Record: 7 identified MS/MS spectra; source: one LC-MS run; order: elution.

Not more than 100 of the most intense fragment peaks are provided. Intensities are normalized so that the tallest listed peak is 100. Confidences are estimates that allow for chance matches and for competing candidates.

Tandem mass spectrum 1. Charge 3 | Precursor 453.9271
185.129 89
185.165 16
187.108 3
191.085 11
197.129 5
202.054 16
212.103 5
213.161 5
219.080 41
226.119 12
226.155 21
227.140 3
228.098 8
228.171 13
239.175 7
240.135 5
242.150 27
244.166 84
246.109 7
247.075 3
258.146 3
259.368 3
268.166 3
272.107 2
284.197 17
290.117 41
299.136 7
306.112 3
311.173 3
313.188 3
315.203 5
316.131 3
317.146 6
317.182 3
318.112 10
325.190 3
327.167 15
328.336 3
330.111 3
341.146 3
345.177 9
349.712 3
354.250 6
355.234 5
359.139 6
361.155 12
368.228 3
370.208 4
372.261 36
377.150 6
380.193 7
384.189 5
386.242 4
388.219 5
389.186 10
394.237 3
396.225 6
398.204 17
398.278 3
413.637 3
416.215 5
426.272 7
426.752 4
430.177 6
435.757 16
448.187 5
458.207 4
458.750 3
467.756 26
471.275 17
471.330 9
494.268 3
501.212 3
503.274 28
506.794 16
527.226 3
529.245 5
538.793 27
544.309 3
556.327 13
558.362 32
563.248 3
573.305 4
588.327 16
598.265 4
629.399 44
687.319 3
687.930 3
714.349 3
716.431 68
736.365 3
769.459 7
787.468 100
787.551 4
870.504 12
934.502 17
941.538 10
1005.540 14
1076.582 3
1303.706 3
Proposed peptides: {"ALVAAM[+15.9949]ASASVKPK": "99%"}
Calculated monoisotopic mass: 1358.7592 Da
Species: Chlorobaculum tepidum
Observed mass: 1358.759 Da
Interpreted peaks: {"b2": 185.129, "int. LV-CO": 185.165, "int. SV": 187.108, "int. AM[+15.9949]-CO": 191.085, "int. LV": 213.161, "int. AM[+15.9949]": 219.080, "y2-H2O": 226.155, "y2-NH3": 227.140, "int. SAS-H2O": 228.098, "int. VK": 228.171, "int. ASV-H2O": 240.135, "int. VAA": 242.150, "y2": 244.166, "int. SAS": 246.109, "int. ASV": 258.146, "b3": 284.197, "int. AAM[+15.9949]": 290.117, "int. M[+15.9949]AS": 306.112, "y6++": 315.203, "int. ASAS": 317.146, "int. SASV": 345.177, "y7-H2O++": 349.712, "y3-H2O": 354.250, "b4": 355.234, "int. AAM[+15.9949]A": 361.155, "y3": 372.261, "int. AM[+15.9949]AS": 377.150, "int. ASVK": 386.242, "int. VAAM[+15.9949]": 389.186, "y8++": 394.237, "a5": 398.278, "b5": 426.272, "y9-CH4SO++": 435.757, "y9-H2O++": 458.750, "y9++": 467.756, "y10-CH4SO++": 471.275, "y4": 471.330, "y10-H2O++": 494.268, "y10++": 503.274, "y11-CH4SO++": 506.794, "y11++": 538.793, "y12-CH4SO++": 556.327, "y5": 558.362, "b6": 573.305, "y12++": 588.327, "y6": 629.399, "y7": 716.431, "y8-H2O": 769.459, "y8": 787.468, "y9-CH4SO": 870.504, "y9": 934.502, "y10-CH4SO": 941.538, "y10": 1005.540, "y11": 1076.582}

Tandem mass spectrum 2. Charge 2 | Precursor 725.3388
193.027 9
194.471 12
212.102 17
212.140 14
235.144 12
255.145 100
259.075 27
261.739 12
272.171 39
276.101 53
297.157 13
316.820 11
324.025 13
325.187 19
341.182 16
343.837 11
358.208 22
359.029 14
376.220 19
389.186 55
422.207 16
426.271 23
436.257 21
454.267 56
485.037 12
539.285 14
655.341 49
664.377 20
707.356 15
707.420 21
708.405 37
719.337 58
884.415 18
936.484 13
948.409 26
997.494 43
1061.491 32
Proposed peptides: {"M[+15.9949]QIINDPAEM[+15.9949]QK": "90%"}
Calculated monoisotopic mass: 1448.6640 Da
Species: Chlorobaculum tepidum
Observed mass: 1448.663 Da
Interpreted peaks: {"b2-CH4SO": 212.102, "b2-NH3": 259.075, "b2": 276.101, "b3-CH4SO": 325.187, "y3-CH4SO": 358.208, "b3": 389.186, "y3": 422.207, "y6-CH4SO": 655.341, "y6": 719.337, "y8-CH4SO": 884.415, "y8": 948.409, "y9-CH4SO": 997.494, "y9": 1061.491}

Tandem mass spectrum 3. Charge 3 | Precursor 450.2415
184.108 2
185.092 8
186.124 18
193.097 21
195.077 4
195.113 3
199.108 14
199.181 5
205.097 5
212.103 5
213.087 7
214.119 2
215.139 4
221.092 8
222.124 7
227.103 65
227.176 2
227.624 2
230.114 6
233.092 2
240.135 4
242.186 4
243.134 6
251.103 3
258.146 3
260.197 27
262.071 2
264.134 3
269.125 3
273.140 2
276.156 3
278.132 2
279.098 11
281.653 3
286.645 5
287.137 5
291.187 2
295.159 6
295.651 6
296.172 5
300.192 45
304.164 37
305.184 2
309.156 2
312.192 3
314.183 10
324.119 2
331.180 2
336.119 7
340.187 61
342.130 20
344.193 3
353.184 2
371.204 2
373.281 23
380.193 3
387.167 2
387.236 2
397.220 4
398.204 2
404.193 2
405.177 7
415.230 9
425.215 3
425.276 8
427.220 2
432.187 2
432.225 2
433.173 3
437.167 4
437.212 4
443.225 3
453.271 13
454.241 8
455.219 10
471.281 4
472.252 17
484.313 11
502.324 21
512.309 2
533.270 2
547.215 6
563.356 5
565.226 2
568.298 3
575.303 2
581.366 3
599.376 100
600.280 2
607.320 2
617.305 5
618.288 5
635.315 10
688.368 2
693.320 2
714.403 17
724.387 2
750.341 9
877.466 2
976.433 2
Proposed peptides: {"GKQTGYDPEILK": "99%"}
Calculated monoisotopic mass: 1347.7034 Da
Species: Chlorobaculum tepidum
Observed mass: 1347.703 Da
Interpreted peaks: {"int. DP-CO": 185.092, "b2": 186.124, "int. GY-CO": 193.097, "int. PE-CO": 199.108, "int. IL-CO": 199.181, "int. QT-H2O": 212.103, "int. DP": 213.087, "int. EI-CO": 215.139, "int. GY": 221.092, "int. PE": 227.103, "int. IL": 227.176, "b5-H2O++": 227.624, "int. QT": 230.114, "y2-H2O": 242.186, "int. EI": 243.134, "int. YD-CO": 251.103, "y2": 260.197, "int. QTG-H2O": 269.125, "int. YD": 279.098, "int. QTG": 287.137, "y5-H2O++": 291.187, "b3-H2O": 296.172, "y5++": 300.192, "b6-H2O++": 309.156, "b3": 314.183, "int. DPE-H2O": 324.119, "int. GYD": 336.119, "int. PEI": 340.187, "int. DPE": 342.130, "y3": 373.281, "a4": 387.236, "b4-H2O": 397.220, "b4-NH3": 398.204, "b4": 415.230, "int. GYDP": 433.173, "int. TGYD": 437.167, "int. PEIL": 453.271, "b5-H2O": 454.241, "b5": 472.252, "y4-H2O": 484.313, "y4": 502.324, "y5-H2O": 581.366, "y5": 599.376, "a6": 607.320, "b6-H2O": 617.305, "b6-NH3": 618.288, "b6": 635.315, "y6": 714.403, "b7": 750.341, "y7": 877.466, "b9": 976.433}

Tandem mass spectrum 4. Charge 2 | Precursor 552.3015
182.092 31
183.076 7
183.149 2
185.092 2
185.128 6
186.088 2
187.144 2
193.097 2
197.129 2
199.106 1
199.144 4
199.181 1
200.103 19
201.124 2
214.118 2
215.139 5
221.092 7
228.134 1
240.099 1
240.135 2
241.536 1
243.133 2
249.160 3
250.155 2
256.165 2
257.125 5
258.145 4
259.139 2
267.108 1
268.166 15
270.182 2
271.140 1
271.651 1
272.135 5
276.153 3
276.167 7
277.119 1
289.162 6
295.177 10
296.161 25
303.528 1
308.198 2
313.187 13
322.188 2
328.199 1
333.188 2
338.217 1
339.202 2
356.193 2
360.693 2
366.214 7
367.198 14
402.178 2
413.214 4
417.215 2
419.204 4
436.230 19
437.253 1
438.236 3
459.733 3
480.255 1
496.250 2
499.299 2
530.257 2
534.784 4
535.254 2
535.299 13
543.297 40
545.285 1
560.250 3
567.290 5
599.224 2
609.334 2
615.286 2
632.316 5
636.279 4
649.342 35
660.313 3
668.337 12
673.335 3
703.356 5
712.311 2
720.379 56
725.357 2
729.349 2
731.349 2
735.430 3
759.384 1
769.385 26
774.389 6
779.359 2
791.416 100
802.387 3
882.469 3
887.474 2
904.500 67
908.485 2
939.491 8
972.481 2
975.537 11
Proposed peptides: {"QAIAANVFNR": "99%"}
Calculated monoisotopic mass: 1102.5883 Da
Species: Chlorobaculum tepidum
Observed mass: 1102.588 Da
Interpreted peaks: {"b2-H2O": 182.092, "b2-NH3": 183.076, "int. AI": 185.128, "int. AN": 186.088, "b2": 200.103, "int. NV": 214.118, "int. AIA": 256.165, "int. AAN": 257.125, "y2-NH3": 272.135, "y2": 289.162, "b3-H2O": 295.177, "b3-NH3": 296.161, "b3": 313.187, "int. AANV": 356.193, "y6++": 360.693, "b4-H2O": 366.214, "b4-NH3": 367.198, "y3-NH3": 419.204, "y3": 436.230, "b5-H2O": 437.253, "b5-NH3": 438.236, "y4": 535.299, "precursor-H2O++": 543.297, "y5-NH3": 632.316, "y5": 649.342, "y6-NH3": 703.356, "y6": 720.379, "y7-NH3": 774.389, "y7": 791.416, "y8-NH3": 887.474, "y8": 904.500, "y9": 975.537}

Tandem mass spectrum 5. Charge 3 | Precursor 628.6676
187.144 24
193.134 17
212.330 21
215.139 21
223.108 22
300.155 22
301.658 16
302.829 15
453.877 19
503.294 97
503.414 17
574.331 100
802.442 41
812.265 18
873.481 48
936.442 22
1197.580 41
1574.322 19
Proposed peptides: {"DKLYQSYLADLATLNR": "90%"}
Calculated monoisotopic mass: 1882.9789 Da
Species: Chlorobaculum tepidum
Observed mass: 1882.981 Da
Interpreted peaks: {"int. TL-CO": 187.144, "int. TL": 215.139, "int. LAD": 300.155, "y4": 503.294, "y5": 574.331, "y7": 802.442, "y8": 873.481, "b10": 1197.580}

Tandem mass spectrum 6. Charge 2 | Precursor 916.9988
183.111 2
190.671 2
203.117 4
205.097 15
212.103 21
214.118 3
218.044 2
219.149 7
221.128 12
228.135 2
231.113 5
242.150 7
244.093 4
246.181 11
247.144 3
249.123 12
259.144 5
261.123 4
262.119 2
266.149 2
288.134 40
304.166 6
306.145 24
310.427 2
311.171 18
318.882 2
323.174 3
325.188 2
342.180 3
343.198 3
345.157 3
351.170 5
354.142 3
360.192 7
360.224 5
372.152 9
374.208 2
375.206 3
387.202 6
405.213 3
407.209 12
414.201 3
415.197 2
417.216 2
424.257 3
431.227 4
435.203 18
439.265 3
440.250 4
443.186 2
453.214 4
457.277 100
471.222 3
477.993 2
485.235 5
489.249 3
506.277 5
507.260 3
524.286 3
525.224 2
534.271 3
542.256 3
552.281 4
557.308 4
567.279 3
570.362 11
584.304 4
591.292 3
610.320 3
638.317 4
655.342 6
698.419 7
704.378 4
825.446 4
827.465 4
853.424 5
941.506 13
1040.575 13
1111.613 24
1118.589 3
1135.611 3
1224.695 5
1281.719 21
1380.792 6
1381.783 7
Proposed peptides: {"GFTFVGIAVNEQLPNVK": "99%"}
Calculated monoisotopic mass: 1831.9832 Da
Species: Chlorobaculum tepidum
Observed mass: 1831.983 Da
Interpreted peaks: {"b2": 205.097, "int. PN": 212.103, "int. VN": 214.118, "int. FV-CO": 219.149, "int. FT-CO": 221.128, "int. FT-H2O": 231.113, "int. QL": 242.150, "int. NE": 244.093, "y2": 246.181, "int. FV": 247.144, "int. FT": 249.123, "b3-H2O": 288.134, "int. FVG": 304.166, "b3": 306.145, "int. PNV": 311.171, "int. LPN": 325.188, "y3-NH3": 343.198, "int. NEQ-H2O": 354.142, "y3": 360.224, "int. NEQ": 372.152, "int. TFVG": 405.213, "int. AVNE": 414.201, "int. LPNV": 424.257, "b4-H2O": 435.203, "y4-H2O": 439.265, "y4-NH3": 440.250, "b4": 453.214, "y4": 457.277, "int. VNEQ": 471.222, "int. NEQL": 485.235, "a5": 524.286, "b5-H2O": 534.271, "b5": 552.281, "y5": 570.362, "b6-H2O": 591.292, "y6": 698.419, "b7-H2O": 704.378, "y7": 827.465, "y8": 941.506, "y9": 1040.575, "y10": 1111.613, "y11": 1224.695, "y12": 1281.719, "y13": 1380.792, "y13 isotope": 1381.783}

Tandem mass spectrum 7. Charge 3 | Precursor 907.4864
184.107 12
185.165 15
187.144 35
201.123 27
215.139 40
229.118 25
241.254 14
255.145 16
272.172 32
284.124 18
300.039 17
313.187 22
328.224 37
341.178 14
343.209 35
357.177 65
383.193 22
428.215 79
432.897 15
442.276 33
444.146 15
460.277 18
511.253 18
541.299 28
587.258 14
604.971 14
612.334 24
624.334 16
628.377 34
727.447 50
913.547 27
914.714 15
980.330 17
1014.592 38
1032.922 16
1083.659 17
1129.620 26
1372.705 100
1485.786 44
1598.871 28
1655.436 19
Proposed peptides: {"DLQAIAPEGVQILGDADTSVVSVVAPR": "99%"}
Calculated monoisotopic mass: 2719.4392 Da
Species: Chlorobaculum tepidum
Observed mass: 2719.437 Da
Interpreted peaks: {"a2": 201.123, "b2": 229.118, "y2-NH3": 255.145, "y2": 272.172, "int. PEG": 284.124, "int. LQA": 313.187, "y3": 343.209, "b3": 357.177, "int. PEGV": 383.193, "b4": 428.215, "y4": 442.276, "int. PEGVQ": 511.253, "b5": 541.299, "b6": 612.334, "int. PEGVQI": 624.334, "y6": 628.377, "y7": 727.447, "y9": 913.547, "y10": 1014.592, "y11": 1129.620, "y14": 1372.705, "y15": 1485.786, "y16": 1598.871}

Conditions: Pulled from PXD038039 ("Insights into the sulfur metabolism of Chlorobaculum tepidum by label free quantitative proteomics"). The sample was obtained from Chlorobaculum tepidum TLS. Sample details: material: extracellular sulfur globules; time: 40 hours post incubation. The peptides result from digestion with trypsin. MS2 fragmentation method: HCD.